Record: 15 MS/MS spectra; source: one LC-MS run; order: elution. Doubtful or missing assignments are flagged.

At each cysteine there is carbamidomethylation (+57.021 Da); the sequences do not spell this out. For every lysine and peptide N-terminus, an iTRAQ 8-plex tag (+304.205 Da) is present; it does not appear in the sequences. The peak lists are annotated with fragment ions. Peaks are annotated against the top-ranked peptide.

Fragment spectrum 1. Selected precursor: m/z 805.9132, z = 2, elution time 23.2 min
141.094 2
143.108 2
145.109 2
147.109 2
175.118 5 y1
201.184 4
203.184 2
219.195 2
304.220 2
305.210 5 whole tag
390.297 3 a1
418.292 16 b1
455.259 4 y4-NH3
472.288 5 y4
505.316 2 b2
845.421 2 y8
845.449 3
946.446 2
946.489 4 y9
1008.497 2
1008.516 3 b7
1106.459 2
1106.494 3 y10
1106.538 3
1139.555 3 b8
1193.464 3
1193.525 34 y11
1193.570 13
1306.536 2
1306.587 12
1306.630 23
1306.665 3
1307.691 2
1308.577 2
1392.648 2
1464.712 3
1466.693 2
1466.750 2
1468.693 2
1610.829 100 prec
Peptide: ISCTGGQMPTVR (prob. 99%)
Monoisotopic mass: 1609.8223 Da
Mass error: -6.5 ppm
Neutral mass: 1609.812 Da

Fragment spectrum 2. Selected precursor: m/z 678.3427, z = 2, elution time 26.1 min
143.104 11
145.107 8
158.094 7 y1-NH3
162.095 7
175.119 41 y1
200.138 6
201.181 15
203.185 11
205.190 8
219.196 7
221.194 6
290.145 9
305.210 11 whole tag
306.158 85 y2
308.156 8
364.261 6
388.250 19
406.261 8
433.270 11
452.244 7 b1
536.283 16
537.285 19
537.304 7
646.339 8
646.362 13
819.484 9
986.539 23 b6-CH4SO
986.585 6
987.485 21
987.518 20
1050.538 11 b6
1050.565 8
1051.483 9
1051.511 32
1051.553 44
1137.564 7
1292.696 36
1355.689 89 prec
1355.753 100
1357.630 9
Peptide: M(+15.99)LEQLDMR (prob. 90%)
Monoisotopic mass: 1354.6892 Da
Mass error: -13.5 ppm
Neutral mass: 1354.671 Da

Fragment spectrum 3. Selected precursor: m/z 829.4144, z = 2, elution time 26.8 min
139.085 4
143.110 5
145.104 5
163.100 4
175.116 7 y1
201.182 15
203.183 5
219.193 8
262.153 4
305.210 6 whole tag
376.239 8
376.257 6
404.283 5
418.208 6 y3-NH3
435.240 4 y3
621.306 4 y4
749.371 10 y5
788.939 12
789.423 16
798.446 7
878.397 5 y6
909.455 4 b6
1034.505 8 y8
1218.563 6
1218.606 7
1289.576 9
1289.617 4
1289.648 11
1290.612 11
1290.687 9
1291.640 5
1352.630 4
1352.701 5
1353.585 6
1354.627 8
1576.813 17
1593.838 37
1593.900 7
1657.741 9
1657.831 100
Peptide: AM(+15.99)TGVEQWPYR (prob. 90%)
Monoisotopic mass: 1656.8237 Da
Mass error: -5.7 ppm
Neutral mass: 1656.814 Da

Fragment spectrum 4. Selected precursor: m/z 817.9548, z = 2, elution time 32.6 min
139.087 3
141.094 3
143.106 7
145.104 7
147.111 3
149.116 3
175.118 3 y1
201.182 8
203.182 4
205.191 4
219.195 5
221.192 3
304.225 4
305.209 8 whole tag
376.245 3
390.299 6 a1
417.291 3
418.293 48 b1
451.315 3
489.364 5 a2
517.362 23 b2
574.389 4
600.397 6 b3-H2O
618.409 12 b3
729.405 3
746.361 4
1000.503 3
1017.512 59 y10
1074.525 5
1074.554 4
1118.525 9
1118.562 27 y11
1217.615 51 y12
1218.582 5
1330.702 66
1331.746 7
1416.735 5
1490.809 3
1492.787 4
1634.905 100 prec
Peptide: LVTPGGTVSWTGR (prob. 90%)
Monoisotopic mass: 1633.9095 Da
Mass error: -8.8 ppm
Neutral mass: 1633.895 Da

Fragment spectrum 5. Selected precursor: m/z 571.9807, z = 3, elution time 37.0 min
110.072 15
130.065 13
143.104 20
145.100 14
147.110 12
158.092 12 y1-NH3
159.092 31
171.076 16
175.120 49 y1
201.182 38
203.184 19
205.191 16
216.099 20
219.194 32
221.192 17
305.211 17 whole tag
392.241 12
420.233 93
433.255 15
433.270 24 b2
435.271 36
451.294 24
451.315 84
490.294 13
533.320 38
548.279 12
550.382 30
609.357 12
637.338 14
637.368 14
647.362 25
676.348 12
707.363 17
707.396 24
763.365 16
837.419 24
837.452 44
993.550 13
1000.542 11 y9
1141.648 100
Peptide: AGPSPEAELQALAR (prob. 60%); QGPYSLNGYRVR (prob. 10%)
The evidence is split between these peptides.
Neutral mass: 1712.920 Da

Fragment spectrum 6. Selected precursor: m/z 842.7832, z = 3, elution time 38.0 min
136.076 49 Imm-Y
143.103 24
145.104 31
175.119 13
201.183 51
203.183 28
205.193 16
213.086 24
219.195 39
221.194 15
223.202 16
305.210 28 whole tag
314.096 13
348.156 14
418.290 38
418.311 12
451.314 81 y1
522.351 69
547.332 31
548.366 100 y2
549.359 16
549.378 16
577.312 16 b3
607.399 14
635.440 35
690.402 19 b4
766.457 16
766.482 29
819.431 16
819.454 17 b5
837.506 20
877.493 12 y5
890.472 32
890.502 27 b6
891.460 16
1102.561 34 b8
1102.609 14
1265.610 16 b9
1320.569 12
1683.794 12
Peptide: NTGIEAPDYLATVDVDPK (prob. 90%)
Monoisotopic mass: 2525.3475 Da
Mass error: -7.8 ppm
Neutral mass: 2525.328 Da

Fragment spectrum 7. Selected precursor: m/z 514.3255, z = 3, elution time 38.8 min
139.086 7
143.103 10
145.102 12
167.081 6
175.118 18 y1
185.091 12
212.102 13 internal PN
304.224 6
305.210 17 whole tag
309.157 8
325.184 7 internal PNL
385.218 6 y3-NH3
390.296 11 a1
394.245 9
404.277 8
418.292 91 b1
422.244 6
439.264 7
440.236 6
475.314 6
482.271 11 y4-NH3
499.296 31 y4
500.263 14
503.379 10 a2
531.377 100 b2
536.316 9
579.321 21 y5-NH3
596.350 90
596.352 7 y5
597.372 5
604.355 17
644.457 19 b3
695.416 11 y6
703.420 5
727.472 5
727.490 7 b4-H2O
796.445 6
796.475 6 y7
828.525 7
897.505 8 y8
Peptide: ILITTVPPNLR (prob. 99%)
Monoisotopic mass: 1539.9655 Da
Mass error: -7.0 ppm
Neutral mass: 1539.955 Da

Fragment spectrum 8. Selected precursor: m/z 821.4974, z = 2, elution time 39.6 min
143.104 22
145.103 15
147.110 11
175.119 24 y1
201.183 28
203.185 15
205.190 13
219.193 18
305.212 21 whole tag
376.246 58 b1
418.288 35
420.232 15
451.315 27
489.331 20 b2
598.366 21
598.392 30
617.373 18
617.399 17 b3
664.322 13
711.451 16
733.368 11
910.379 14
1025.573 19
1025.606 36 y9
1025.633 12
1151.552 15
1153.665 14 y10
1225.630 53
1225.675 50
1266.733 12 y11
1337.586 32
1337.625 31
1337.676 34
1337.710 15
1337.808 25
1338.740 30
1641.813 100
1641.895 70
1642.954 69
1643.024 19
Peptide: ALQPTIFPVVPR (prob. 90%)
Monoisotopic mass: 1640.9921 Da
Mass error: -7.2 ppm
Neutral mass: 1640.980 Da

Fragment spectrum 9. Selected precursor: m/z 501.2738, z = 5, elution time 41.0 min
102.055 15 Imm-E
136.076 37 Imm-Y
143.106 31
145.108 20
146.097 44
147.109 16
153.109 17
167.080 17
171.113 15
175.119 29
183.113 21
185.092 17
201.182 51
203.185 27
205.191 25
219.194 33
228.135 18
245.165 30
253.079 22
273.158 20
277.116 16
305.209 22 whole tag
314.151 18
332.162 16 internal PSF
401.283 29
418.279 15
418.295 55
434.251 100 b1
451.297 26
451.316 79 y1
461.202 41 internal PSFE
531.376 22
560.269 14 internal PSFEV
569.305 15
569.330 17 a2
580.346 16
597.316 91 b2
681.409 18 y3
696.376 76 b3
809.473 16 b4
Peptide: EYVLPSFEVQVEPTEK (prob. 90%)
Monoisotopic mass: 2501.3515 Da
Mass error: -7.5 ppm
Neutral mass: 2501.333 Da

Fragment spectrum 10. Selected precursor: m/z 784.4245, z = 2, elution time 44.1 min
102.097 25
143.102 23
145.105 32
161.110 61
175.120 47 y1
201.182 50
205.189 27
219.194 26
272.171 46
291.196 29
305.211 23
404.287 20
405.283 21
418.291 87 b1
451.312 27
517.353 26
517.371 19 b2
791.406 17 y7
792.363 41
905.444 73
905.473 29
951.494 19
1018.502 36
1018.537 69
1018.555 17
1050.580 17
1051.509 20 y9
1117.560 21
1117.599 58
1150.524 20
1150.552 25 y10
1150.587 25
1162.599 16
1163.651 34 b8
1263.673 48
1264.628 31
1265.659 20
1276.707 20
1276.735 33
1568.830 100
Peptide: LVMELSGEMVR (prob. 99%)
Monoisotopic mass: 1566.8416 Da
Mass error: -4.6 ppm
Neutral mass: 1566.834 Da

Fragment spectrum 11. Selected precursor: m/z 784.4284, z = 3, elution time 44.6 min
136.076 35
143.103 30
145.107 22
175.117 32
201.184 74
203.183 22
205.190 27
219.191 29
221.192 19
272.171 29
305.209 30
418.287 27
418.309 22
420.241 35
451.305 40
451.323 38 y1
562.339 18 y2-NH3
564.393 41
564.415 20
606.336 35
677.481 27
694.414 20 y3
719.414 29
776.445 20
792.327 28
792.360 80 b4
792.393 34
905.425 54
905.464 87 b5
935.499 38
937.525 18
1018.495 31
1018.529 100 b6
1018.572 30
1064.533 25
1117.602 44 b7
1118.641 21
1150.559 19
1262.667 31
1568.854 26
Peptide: EQDDLLVLLADQDQK (prob. 90%)
Monoisotopic mass: 2350.2841 Da
Mass error: -8.8 ppm
Neutral mass: 2350.263 Da

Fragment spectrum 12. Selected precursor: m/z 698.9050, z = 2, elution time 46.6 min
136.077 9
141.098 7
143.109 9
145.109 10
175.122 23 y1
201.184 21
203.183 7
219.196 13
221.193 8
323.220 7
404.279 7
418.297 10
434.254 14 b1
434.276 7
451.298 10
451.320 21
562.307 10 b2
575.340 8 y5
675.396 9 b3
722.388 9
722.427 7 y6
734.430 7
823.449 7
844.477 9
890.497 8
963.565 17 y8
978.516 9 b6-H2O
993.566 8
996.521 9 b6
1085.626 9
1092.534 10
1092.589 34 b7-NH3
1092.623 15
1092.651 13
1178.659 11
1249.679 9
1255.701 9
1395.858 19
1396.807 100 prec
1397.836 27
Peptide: EQLFSSLLR (prob. 99%)
Monoisotopic mass: 1395.8029 Da
Mass error: -5.3 ppm
Neutral mass: 1395.795 Da

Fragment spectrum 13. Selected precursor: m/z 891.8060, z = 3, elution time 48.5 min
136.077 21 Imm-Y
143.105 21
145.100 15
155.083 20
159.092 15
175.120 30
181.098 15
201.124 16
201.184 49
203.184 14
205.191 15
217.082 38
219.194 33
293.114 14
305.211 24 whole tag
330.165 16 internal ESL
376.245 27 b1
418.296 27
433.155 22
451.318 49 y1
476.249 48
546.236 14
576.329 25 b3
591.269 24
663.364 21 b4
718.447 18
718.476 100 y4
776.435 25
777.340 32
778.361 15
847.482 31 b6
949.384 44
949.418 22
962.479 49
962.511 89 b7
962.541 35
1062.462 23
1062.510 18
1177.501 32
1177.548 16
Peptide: AAESLADPTEYENLFPGLK (prob. 90%)
Monoisotopic mass: 2672.4159 Da
Mass error: -7.4 ppm
Neutral mass: 2672.396 Da

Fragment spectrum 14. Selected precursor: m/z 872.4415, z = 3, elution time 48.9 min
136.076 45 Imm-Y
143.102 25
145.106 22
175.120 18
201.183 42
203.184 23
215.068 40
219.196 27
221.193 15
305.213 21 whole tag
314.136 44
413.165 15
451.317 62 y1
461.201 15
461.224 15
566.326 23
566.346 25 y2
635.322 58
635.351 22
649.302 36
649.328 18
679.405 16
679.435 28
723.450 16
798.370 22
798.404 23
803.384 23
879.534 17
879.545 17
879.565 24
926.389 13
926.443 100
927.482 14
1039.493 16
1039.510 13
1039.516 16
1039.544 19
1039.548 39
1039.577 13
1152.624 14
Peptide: ITDAYLDQYLWYEADK (prob. 60%); LGGGPQGAPAGGGGGHCAAEALRHR (prob. 15%)
The evidence is split between these peptides.
Neutral mass: 2614.303 Da

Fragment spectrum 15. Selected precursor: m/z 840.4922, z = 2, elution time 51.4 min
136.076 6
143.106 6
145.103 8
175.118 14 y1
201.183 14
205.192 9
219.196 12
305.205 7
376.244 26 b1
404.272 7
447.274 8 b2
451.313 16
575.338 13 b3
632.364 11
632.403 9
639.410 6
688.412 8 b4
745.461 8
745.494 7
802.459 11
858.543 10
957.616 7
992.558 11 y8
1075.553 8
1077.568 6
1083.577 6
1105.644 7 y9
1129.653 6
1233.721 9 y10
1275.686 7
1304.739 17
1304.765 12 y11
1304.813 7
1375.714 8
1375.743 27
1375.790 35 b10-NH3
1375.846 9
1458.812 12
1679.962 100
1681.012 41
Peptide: AAQIFITELTLR (prob. 90%)
Monoisotopic mass: 1678.9925 Da
Mass error: -13.5 ppm
Neutral mass: 1678.970 Da

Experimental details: Sample from Felis catus. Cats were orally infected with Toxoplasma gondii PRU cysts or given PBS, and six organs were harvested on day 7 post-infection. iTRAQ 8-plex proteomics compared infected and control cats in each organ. Proteolysis was carried out with trypsin. MS used: TripleTOF 5600.